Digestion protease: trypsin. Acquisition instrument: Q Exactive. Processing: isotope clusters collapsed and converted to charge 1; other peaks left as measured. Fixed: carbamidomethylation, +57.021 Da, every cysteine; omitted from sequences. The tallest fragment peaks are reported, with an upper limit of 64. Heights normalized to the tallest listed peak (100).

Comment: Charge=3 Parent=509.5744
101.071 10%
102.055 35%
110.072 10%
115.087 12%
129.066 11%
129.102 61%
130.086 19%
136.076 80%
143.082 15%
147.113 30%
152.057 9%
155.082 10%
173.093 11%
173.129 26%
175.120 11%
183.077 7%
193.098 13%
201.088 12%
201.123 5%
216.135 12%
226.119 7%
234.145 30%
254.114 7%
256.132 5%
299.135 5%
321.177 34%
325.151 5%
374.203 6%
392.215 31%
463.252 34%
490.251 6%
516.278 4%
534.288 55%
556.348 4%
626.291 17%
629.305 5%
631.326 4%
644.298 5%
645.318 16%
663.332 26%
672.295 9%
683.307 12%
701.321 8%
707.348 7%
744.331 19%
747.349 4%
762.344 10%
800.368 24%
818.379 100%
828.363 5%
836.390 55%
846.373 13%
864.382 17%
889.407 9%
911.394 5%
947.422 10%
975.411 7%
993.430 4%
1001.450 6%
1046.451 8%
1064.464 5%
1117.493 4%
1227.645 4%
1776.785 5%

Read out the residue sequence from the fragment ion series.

The neutral mass calculated from the precursor m/z 509.5744 and charge 3+ is 1525.701 Da.

Series: y; read from: C-terminus; start: water plus a proton (19.018):
y1 147.113: +128.095 = K
y2 234.145: +87.032 = S
y3 321.177: +87.032 = S
y4 392.215: +71.038 = A
y5 463.252: +71.037 = A
y6 534.288: +71.036 = A
y7 663.332: +129.044 = E
From the end of the y ladder to the whole peptide (MH+): 863.38 = a gap of unknown composition

b series, reading in from the N-terminus, initial value a proton (1.007):
b? 644.298: +643.291 = a gap of unknown composition
b? 701.321: +57.023 = G
b? 864.382: +163.061 = Y
b? 993.430: +129.048 = E
b? 1064.464: +71.034 = A

So far the sequence reads <643.291>GYEAAASSK, with masses in place of the unread parts.

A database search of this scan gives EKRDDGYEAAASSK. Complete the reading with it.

EKRDD weighs 643.293, for the gap of 643.291.
Peptide mass: 1525.701 Da (calculated).

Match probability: 99%
Fragment matches: a1+ at 102.055, AA-CO internal at 115.087, y1-H2O+ at 129.102, y1-NH3+ at 130.086, imm(Y) at 136.076, AA internal at 143.082, y1+ at 147.113, EA-CO internal at 173.093, EA-H2O internal at 183.077, EA internal at 201.088, y2-H2O+ at 216.135, y2+ at 234.145, b4-H2O++ at 256.132, y3+ at 321.177, y4-H2O+ at 374.203, y4+ at 392.215, y5+ at 463.252, y6-H2O+ at 516.278, y6+ at 534.288, b5-H2O+ at 626.291, b5+ at 644.298, y7-H2O+ at 645.318, y7+ at 663.332, b6-H2O+ at 683.307, b6+ at 701.321, a7+ at 836.390, b7-H2O+ at 846.373, b7+ at 864.382, b8-H2O+ at 975.411, b8+ at 993.430, b9-H2O+ at 1046.451, b9+ at 1064.464, b10-H2O+ at 1117.493